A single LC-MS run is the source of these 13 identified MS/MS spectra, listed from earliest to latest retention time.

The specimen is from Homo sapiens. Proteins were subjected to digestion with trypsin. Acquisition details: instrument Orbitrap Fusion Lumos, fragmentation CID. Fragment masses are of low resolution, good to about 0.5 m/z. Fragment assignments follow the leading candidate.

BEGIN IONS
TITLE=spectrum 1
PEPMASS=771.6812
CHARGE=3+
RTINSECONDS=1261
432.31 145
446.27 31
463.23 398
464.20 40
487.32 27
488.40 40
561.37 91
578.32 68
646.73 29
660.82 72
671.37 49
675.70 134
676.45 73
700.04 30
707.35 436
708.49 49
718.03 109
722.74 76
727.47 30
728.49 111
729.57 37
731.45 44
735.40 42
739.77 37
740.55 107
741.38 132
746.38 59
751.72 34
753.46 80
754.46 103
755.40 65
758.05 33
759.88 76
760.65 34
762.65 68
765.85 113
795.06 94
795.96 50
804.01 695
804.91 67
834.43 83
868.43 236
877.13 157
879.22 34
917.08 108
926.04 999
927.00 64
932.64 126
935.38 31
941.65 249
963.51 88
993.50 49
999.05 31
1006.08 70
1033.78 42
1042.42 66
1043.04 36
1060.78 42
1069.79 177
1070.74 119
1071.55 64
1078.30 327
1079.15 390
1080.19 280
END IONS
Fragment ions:
mz,ion
463.23,y3+
578.32,y4+
707.35,y5+
993.50,y8+
675.70,y9++
740.55,y10++
877.13,y13++
941.65,y14++
999.05,y15++
432.31,b2+
561.37,b3+
834.43,b6+
963.51,b7+
718.03,b9++
804.01,b11++
926.04,b13++
1006.08,b14++
446.27,y3-NH3+
932.64,y14-H2O++
795.06,b11-H2O++
917.08,b13-H2O++
765.85,precursor-H2O+++
464.20,y3+ isotope
708.49,y5+ isotope
Possible peptides:
#1 [TMT6plex]-SDESGEEK[TMT6plex]NGDEDC[Carbamidomethyl]QR, 0.99
Cleavages seen: 11 of 15; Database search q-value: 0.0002; Source protein: La-related protein 1 (LARP1, Q6PKG0)

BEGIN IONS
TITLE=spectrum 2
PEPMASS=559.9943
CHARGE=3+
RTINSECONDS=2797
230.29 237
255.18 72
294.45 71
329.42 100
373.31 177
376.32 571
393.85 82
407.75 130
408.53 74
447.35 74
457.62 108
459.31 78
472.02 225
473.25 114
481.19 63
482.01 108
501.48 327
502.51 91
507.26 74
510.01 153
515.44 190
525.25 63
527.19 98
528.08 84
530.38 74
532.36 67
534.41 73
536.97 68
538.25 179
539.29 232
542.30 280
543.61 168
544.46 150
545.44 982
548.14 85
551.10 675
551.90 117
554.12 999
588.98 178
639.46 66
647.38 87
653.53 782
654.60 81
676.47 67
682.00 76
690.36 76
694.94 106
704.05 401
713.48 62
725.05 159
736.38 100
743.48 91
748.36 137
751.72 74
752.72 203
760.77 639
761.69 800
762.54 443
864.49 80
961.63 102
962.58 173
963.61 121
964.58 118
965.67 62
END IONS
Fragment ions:
mz,ion
373.31,y3+
736.38,y6+
864.49,y7+
294.45,b1++
407.75,b3++
472.02,b4++
515.44,b5++
588.98,b6++
653.53,b7++
704.05,b8++
752.72,b9++
255.18,y2-NH3+
694.94,b8-H2O++
743.48,b9-H2O++
554.12,precursor-H2O+++
Possible peptides:
#1 [TMT6plex]-K[TMT6plex]VQQSFETPR, 0.99
Cleavages seen: 8 of 9; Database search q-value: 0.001; Source protein: Caspase-4 (CASP4, P49662)

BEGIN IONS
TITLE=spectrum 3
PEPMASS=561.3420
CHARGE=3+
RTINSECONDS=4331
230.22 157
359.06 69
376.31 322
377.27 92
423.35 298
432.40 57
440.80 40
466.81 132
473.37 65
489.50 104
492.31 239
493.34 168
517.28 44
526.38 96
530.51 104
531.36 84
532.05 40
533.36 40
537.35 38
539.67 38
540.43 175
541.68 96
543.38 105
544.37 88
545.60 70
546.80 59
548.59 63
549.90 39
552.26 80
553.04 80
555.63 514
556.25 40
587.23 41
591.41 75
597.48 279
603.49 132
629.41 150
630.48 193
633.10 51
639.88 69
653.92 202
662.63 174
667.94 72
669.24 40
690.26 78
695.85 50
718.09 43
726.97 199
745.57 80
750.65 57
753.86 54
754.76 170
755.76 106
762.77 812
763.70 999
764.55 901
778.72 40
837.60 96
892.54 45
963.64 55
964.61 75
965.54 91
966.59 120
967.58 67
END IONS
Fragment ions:
mz,ion
376.31,y1+
489.50,y2+
603.49,y3+
750.65,y4+
837.60,y5+
966.59,y6+
662.63,y7++
423.35,b3++
466.81,b4++
540.43,b5++
597.48,b6++
653.92,b7++
555.63,precursor-H2O+++
377.27,y1+ isotope
967.58,y6+ isotope
Possible peptides:
#1 [TMT6plex]-EK[TMT6plex]ESFNLK[TMT6plex], 0.99
Cleavages seen: 7 of 7; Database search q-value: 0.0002; Source protein: E3 ubiquitin-protein ligase BRE1B (RNF40, O75150)

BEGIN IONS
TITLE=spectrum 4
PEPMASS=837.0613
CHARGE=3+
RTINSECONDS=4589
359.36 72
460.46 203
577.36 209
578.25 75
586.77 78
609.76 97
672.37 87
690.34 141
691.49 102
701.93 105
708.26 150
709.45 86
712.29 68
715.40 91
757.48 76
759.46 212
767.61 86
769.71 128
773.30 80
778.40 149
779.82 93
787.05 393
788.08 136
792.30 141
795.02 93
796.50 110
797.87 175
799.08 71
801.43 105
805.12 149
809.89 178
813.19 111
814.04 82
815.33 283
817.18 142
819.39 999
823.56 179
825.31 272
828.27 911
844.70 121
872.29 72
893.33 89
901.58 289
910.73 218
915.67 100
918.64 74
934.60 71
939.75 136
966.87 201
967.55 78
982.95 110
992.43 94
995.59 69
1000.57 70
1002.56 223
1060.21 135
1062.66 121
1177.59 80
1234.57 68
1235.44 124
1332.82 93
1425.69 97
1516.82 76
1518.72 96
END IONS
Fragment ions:
mz,ion
577.36,y5+
690.34,y6+
819.39,y7+
918.64,y8+
1062.66,y10+
1177.59,y11+
797.87,y15++
359.36,b1+
715.40,b5+
828.27,b6+
915.67,b7+
1002.56,b8+
1332.82,b11+
796.50,b14++
910.73,b16++
966.87,b17++
995.59,b18++
1060.21,b19++
672.37,y6-H2O+
801.43,y7-H2O+
1516.82,b13-H2O+
901.58,b16-H2O++ or y8-NH3+
578.25,y5+ isotope
Possible peptides:
#1 [TMT6plex]-ETPGTLSSDTNDSGVELGEESR, 0.99
Cleavages seen: 13 of 21; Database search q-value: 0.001; Source protein: Transforming acidic coiled-coil-containing protein 1 (TACC1, O75410)

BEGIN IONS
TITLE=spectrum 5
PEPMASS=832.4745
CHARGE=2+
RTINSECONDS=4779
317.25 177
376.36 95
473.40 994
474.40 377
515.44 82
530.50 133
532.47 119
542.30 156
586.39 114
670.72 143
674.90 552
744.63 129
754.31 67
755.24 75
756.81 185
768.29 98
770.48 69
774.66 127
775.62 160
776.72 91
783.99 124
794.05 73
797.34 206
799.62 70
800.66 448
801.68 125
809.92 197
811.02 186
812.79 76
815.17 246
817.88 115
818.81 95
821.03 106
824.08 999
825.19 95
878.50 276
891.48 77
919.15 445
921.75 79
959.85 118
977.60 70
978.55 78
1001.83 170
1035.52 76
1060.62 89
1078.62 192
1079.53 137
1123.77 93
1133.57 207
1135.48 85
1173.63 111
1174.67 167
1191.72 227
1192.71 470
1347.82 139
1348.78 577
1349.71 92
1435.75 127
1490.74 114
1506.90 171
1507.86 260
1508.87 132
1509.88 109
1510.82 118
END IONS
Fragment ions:
mz,ion
376.36,y1+
473.40,y2+
586.39,y3+
774.66,y5+
921.75,y6+
1035.52,y7+
1347.82,y11+
317.25,b1+
542.30,b4+
977.60,b8+
1078.62,b9+
1191.72,b10+
1060.62,b9-H2O+
1173.63,b10-H2O+
1174.67,b10-NH3+
474.40,y2+ isotope
1079.53,b9+ isotope
Possible peptides:
#1 [TMT6plex]-SPGASNFSTLPK[TMT6plex], 0.99
Cleavages seen: 9 of 11; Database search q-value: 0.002; Source protein: Ubiquitin carboxyl-terminal hydrolase 15 (USP15, Q9Y4E8)

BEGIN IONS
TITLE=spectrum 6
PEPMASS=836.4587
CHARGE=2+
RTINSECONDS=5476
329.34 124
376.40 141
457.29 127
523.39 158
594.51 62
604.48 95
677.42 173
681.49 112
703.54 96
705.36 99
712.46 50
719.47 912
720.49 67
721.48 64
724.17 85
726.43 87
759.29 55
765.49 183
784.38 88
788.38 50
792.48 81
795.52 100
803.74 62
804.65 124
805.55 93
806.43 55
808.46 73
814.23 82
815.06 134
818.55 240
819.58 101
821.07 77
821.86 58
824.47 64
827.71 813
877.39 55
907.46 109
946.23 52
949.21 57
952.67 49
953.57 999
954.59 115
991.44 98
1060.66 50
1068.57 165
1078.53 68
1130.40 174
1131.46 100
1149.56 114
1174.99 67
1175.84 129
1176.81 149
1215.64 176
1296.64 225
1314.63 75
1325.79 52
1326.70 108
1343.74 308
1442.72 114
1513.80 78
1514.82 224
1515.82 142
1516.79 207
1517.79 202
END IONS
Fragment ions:
mz,ion
376.40,y1+
523.39,y2+
594.51,y3+
681.49,y4+
795.52,y5+
953.57,y7+
1068.57,y8+
1215.64,y9+
1343.74,y10+
329.34,b1+
457.29,b2+
604.48,b3+
719.47,b4+
877.39,b6+
991.44,b7+
1078.53,b8+
1149.56,b9+
1296.64,b10+
1325.79,y10-H2O+
1326.70,y10-NH3+
759.29,b5-NH3+
1060.66,b8-H2O+
827.71,precursor-H2O++
720.49,b4+ isotope
954.59,y7+ isotope
Possible peptides:
#1 [TMT6plex]-VQFDGTNSAFK[TMT6plex], 0.99
Cleavages seen: 9 of 10; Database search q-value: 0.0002; Source protein: Cytoskeleton-associated protein 2 (CKAP2, Q8WWK9)

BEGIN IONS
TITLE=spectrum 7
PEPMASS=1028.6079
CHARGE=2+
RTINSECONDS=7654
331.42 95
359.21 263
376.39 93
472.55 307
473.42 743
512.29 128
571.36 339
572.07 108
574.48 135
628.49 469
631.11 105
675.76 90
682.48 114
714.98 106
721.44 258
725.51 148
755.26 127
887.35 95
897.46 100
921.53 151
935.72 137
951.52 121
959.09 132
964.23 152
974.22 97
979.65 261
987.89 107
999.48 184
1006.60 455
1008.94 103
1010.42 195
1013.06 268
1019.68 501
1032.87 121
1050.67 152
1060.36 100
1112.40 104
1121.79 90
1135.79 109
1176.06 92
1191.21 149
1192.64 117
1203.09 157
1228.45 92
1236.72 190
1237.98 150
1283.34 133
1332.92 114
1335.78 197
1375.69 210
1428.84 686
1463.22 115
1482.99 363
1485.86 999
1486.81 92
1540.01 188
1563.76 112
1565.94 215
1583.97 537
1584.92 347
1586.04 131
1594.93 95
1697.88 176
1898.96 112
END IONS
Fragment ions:
mz,ion
376.39,y1+
473.42,y2+
574.48,y3+
721.44,y4+
921.53,y6+
1050.67,y7+
1121.79,y8+
1428.84,y11+
714.98,y11++
1485.86,y12+
1584.92,y13+
1697.88,y14+
359.21,b1+
571.36,b3+
628.49,b4+
725.51,b5+
935.72,b7+
1006.60,b8+
1135.79,b9+
1236.72,b10+
1335.78,b11+
1482.99,b12+
1583.97,b13+
1565.94,b13-H2O+
1019.68,precursor-H2O++
1486.81,y12+ isotope
1586.04,y13+ isotope
Possible peptides:
#1 [TMT6plex]-ELVGPPLAETVFTPK[TMT6plex], 0.99
Cleavages seen: 13 of 14; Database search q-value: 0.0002; Source protein: E3 SUMO-protein ligase RanBP2 (RANBP2, P49792)

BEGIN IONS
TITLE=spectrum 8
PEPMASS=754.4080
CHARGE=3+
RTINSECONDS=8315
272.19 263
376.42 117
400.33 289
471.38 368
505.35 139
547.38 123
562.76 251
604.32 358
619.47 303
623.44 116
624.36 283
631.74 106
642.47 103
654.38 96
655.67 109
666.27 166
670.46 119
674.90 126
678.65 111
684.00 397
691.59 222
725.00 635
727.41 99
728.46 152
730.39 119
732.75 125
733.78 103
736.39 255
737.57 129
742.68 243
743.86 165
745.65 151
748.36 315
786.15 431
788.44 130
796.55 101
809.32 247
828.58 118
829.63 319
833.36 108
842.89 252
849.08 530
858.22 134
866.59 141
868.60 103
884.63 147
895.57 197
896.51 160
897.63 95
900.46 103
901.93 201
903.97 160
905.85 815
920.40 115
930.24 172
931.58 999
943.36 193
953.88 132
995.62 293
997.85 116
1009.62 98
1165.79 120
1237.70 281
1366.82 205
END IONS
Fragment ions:
mz,ion
272.19,y2+
400.33,y3+
547.38,y4+
604.32,y5+
691.59,y6+
748.36,y7+
895.57,y8+
471.38,b2+
1009.62,b7+
1237.70,b9+
619.47,b9++
1366.82,b10+
786.15,b12++
829.63,b13++
858.22,b14++
931.58,b15++
995.62,b16++
730.39,y7-H2O+
849.08,b14-H2O++
868.60,a6+
Possible peptides:
#1 [TMT6plex]-QIPLQSLDLEFGSGFQPR, 0.99
Cleavages seen: 10 of 17; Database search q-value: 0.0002; Source protein: ER membrane protein complex subunit 1 (EMC1, Q8N766)

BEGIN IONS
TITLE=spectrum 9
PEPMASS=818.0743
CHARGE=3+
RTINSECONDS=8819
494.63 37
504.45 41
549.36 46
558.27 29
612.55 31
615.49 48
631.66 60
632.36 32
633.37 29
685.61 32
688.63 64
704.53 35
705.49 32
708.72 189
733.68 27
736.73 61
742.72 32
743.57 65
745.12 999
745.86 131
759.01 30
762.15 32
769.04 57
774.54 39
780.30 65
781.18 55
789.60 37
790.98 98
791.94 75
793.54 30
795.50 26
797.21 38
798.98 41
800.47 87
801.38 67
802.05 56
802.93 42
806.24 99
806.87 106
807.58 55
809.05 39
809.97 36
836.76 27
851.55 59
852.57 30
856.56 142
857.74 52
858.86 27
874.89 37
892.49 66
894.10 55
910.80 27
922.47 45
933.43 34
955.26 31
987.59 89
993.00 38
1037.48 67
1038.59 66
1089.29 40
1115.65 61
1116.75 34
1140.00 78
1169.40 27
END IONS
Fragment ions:
mz,ion
780.30,y6+
922.47,y8+
1037.48,y9+
856.56,b6+
987.59,b7+
1115.65,b8+
708.72,b10++
857.74,b6+ isotope
1116.75,b8+ isotope
Possible peptides:
#1 [TMT6plex]-LASEILMQNWDAAM[Oxidation]EDLTR, 0.99
Cleavages seen: 6 of 18; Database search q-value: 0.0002; Source protein: Eukaryotic translation initiation factor 3 subunit E (EIF3E, P60228)

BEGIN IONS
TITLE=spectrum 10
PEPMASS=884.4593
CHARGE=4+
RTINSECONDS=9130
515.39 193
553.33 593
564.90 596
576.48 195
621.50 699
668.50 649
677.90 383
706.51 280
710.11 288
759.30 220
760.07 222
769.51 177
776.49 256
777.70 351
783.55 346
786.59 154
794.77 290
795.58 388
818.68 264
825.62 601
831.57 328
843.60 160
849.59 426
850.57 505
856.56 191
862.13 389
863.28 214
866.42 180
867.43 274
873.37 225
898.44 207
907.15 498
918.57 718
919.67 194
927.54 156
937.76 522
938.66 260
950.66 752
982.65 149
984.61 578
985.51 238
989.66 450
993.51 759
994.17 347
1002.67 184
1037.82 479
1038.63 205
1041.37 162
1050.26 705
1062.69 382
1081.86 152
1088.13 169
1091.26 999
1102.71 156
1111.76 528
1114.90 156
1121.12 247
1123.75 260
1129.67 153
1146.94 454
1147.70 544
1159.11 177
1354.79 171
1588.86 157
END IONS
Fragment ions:
mz,ion
668.50,y6+
831.57,y7+
918.57,y8+
989.66,y9+
1102.71,y10+
818.68,y15++
862.13,y16++
982.65,y19++
1062.69,y20++
1091.26,y21++
1147.70,y22++
898.44,b7+
1354.79,b11+
786.59,b13++
907.15,b16++
950.66,b17++
994.17,b18++
553.33,y5-H2O+
919.67,y8+ isotope
Possible peptides:
#1 [TMT6plex]-DSVNPGVMVLLGC[Carbamidomethyl]GALSSTC[Carbamidomethyl]GQLASYPLALVR, 0.90
Cleavages seen: 13 of 31; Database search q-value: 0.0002; Source protein: Mitochondrial adenyl nucleotide antiporter SLC25A24 (SLC25A24, Q6NUK1)

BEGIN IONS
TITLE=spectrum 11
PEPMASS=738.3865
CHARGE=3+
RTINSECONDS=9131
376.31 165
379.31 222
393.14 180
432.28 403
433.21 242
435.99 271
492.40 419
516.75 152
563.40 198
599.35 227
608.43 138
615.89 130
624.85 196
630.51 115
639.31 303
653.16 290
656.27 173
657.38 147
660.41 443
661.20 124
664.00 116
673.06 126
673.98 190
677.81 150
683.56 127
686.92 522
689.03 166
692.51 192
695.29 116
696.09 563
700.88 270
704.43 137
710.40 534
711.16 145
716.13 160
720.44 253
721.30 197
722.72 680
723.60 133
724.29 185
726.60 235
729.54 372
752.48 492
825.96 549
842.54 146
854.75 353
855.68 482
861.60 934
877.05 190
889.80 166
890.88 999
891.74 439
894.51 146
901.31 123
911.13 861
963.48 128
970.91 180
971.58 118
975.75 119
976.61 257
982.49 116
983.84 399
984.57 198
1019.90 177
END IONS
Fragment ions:
mz,ion
393.14,y3+
492.40,y4+
563.40,y5+
710.40,y6+
894.51,y8+
624.85,b10++
660.41,b11++
696.09,b12++
752.48,b13++
825.96,b14++
861.60,b15++
911.13,b16++
976.61,b17++
686.92,b12-H2O++
Possible peptides:
#1 [TMT6plex]-AGIETTVMTDAAIFAVMSR, 0.90
Cleavages seen: 8 of 18; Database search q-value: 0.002; Source protein: Translation initiation factor eIF2B subunit beta (EIF2B2, P49770)

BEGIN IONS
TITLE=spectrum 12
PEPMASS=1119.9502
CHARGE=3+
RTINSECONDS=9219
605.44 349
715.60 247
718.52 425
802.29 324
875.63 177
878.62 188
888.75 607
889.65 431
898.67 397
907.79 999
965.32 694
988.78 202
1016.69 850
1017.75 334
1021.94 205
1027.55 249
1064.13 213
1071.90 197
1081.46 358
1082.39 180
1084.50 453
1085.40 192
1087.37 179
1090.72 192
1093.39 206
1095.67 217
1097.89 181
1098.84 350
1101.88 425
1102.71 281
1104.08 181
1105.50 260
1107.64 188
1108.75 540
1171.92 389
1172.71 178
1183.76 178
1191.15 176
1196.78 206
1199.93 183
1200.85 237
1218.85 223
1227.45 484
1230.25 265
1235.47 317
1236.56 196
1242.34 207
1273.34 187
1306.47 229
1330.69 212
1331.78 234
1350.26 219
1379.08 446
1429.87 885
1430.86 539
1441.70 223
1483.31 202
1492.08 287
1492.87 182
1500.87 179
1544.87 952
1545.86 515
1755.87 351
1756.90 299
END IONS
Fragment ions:
mz,ion
605.44,y3+
718.52,y4+
888.75,y6+
1016.69,y8+
802.29,y13++
907.79,y15++
965.32,y16++
1071.90,y18++
1242.34,y21++
875.63,b7+
988.78,b8+
1101.88,b9+
1330.69,b11+
1429.87,b12+
715.60,b12++
1544.87,b13+
1755.87,b15+
878.62,b15++
1171.92,b20++
1235.47,b22++
1441.70,b26++
1492.08,b27++
1191.15,b21-H2O++
889.65,y6+ isotope
1017.75,y8+ isotope
1102.71,b9+ isotope
1430.86,b12+ isotope
1545.86,b13+ isotope
1756.90,b15+ isotope
Possible peptides:
#1 [TMT6plex]-LLGFGSALLDNVDPNPENFVGAGIIQTK[TMT6plex], 0.90
Cleavages seen: 14 of 27; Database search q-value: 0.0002; Source protein: AP-2 complex subunit alpha-1 (AP2A1, O95782)

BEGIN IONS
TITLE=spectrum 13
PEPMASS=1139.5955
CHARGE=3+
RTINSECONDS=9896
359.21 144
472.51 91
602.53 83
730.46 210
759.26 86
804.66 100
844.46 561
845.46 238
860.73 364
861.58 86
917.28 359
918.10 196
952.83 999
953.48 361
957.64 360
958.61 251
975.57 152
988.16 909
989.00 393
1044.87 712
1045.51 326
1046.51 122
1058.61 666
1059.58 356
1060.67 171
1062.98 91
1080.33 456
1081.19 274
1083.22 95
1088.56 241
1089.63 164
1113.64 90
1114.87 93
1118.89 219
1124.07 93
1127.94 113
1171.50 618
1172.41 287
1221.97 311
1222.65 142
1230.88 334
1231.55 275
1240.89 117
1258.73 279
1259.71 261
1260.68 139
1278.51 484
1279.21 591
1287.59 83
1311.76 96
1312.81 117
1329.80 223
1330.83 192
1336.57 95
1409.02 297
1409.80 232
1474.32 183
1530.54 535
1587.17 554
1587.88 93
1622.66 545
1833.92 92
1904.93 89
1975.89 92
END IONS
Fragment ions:
mz,ion
359.21,y3+
472.51,y4+
730.46,y6+
844.46,y7+
957.64,y8+
1058.61,y9+
1258.73,y11+
1329.80,y12+
1221.97,y22++
975.57,b7+
1088.56,b8+
917.28,b14++
952.83,b15++
988.16,b16++
1044.87,b17++
1080.33,b18++
1230.88,b21++
1287.59,b22++
1409.02,b24++
1311.76,y12-H2O+
1312.81,y12-NH3+
1114.87,b19-H2O++
1278.51,b22-H2O++
1171.50,y10+ or b20-H2O++
845.46,y7+ isotope
958.61,y8+ isotope
1059.58,y9+ isotope
1089.63,b8+ isotope
1259.71,y11+ isotope
1330.83,y12+ isotope
Possible peptides:
#1 [TMT6plex]-TDIC[Carbamidomethyl]QGALGDC[Carbamidomethyl]WLLAAIASLTLNEEILAR, 0.90
Cleavages seen: 14 of 28; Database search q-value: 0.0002; Source protein: Calpain-2 catalytic subunit (CAPN2, P17655)